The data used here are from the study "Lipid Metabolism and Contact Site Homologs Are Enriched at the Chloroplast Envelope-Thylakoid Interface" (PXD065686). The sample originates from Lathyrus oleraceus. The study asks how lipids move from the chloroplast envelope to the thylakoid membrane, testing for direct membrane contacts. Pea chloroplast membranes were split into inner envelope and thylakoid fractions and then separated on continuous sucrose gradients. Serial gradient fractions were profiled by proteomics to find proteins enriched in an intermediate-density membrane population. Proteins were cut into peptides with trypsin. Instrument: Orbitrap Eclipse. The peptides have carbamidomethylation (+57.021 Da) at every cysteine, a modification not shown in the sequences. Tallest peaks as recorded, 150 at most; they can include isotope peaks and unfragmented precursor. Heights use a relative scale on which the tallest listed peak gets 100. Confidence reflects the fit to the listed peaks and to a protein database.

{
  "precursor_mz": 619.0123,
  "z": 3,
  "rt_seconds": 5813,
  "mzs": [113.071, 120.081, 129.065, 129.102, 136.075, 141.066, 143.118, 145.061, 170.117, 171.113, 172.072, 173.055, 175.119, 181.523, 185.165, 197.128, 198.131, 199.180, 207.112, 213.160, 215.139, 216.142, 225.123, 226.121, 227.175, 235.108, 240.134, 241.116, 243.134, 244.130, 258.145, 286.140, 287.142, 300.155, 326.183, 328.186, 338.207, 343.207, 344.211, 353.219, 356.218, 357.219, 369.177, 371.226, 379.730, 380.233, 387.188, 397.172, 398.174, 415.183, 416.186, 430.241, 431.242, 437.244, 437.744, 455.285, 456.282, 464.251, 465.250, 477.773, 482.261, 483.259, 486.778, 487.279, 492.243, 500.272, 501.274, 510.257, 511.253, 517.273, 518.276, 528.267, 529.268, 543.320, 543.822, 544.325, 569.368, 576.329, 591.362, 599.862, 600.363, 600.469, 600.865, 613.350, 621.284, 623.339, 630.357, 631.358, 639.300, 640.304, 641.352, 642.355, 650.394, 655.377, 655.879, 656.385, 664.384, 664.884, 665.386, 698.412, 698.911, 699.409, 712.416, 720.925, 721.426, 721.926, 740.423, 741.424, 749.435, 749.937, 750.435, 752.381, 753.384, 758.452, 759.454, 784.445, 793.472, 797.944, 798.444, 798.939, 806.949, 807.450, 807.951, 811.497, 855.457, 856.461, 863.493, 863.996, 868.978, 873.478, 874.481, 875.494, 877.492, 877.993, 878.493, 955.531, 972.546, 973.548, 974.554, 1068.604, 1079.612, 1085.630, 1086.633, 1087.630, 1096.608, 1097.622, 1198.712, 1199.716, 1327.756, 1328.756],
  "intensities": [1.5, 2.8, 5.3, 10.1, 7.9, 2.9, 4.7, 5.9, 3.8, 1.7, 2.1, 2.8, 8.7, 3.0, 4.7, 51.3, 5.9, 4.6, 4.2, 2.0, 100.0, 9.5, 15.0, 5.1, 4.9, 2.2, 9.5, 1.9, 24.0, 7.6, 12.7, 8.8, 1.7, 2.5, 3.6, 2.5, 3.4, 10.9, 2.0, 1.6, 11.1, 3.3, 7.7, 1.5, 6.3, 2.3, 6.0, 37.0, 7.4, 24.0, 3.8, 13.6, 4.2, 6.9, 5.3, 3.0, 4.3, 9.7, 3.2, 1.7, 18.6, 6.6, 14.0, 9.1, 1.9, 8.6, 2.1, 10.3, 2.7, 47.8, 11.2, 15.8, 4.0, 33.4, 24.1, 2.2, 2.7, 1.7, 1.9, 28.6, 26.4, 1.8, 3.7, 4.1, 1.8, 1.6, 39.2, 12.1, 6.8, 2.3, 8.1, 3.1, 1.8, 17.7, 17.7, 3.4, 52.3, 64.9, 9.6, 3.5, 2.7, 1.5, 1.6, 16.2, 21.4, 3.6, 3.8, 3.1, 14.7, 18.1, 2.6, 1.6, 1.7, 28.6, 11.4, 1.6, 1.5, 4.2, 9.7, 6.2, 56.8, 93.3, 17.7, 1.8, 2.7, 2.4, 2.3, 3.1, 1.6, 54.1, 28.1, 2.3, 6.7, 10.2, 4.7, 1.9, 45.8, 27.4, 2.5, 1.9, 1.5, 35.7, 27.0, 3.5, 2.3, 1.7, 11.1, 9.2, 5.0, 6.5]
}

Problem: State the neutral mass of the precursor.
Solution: The value is 1854.015 Da, the product of (m/z − 1.00728) and 3.

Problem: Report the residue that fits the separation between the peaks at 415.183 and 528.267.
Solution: Gap: 113.084 | Match: leucine or isoleucine (L/I) | Residue mass: 113.084

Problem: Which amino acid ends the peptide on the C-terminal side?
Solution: R = arginine.

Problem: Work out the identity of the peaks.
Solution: y1 at 175.119; y3 at 343.207; y4 at 430.241; y5 at 517.273; y6 at 630.357; y7 at 758.452; y7^2 at 379.730; y8 at 873.478; y8^2 at 437.244; y9 at 972.546; y9^2 at 486.778; y10 at 1085.630; y10^2 at 543.320; y11 at 1198.712; y11^2 at 599.862; y12 at 1327.756; y12^2 at 664.384; y13^2 at 720.925; y14^2 at 749.435; y15^2 at 806.949; y16^2 at 863.493; b2 at 243.134; b4 at 415.183; b5 at 528.267; y3-NH3 at 326.183; y4-NH3^2 at 207.112; y9-H2O^2 at 477.773; y10-NH3 at 1068.604; y12-H2O^2 at 655.377; y13-NH3^2 at 712.416; y15-H2O^2 at 797.944; y15-NH3^2 at 798.444; b2-H2O at 225.123; b4-H2O at 397.172; b5-H2O at 510.257; b6-H2O at 639.300; b7-H2O at 752.381; a2 at 215.139; a4 at 387.188; a5 at 500.272; GI-CO internal at 143.118; N(+0.98)G-CO internal at 145.061; GI internal at 171.113; N(+0.98)G internal at 173.055; LV-CO internal at 185.165; IL-CO internal at 199.180; LV internal at 213.160; IL internal at 227.175; DK internal at 244.130; LN(+0.98)G internal at 286.140; GIE internal at 300.155; LVD internal at 328.186; IEI-H2O internal at 338.207; IEI internal at 356.218; EILV internal at 455.285; LVDK internal at 456.282; a2 13C at 216.142; LN(+0.98)G internal 13C at 287.142; y3 13C at 344.211; IEI internal 13C at 357.219; y7^2 13C at 380.233; b4-H2O 13C at 398.174; b4 13C at 416.186; y4 13C at 431.242; y8^2 13C at 437.744; y9^2 13C at 487.279; a5 13C at 501.274; y5 13C at 518.276; b5 13C at 529.268; y10^2 13C at 543.822; y10^2 13C2 at 544.325; y11^2 13C at 600.363; y11^2 13C2 at 600.865; y6 13C at 631.358; b6-H2O 13C at 640.304; y12-H2O^2 13C at 655.879; y12-H2O^2 13C2 at 656.385; y12^2 13C at 664.884; y12^2 13C2 at 665.386; y13^2 13C at 721.426; y13^2 13C2 at 721.926; y14^2 13C at 749.937; y14^2 13C2 at 750.435; y7 13C at 759.454; y15-NH3^2 13C at 798.939; y15^2 13C at 807.450; y15^2 13C2 at 807.951; y16^2 13C at 863.996; y8 13C at 874.481; y9 13C at 973.548; y9 13C2 at 974.554; y10 13C at 1086.633; y10 13C2 at 1087.630; y11 13C at 1199.716; y12 13C at 1328.756

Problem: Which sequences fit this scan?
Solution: ELN(+0.98)GIEILVDKLSSPAR
Posterior probability: 0.98

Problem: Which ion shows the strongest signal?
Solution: m/z 215.139: a2, the first 2 residues (EL), charge 1+, minus CO.

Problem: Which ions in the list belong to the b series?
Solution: b2, b4 and b5.

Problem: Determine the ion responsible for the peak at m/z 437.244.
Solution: The signal at m/z 437.244 corresponds to y8^2, namely the last 8 residues (DKLSSPAR), charge 2+.

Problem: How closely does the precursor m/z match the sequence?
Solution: The deviation from the calculated m/z of 619.0106 is +2.8 ppm.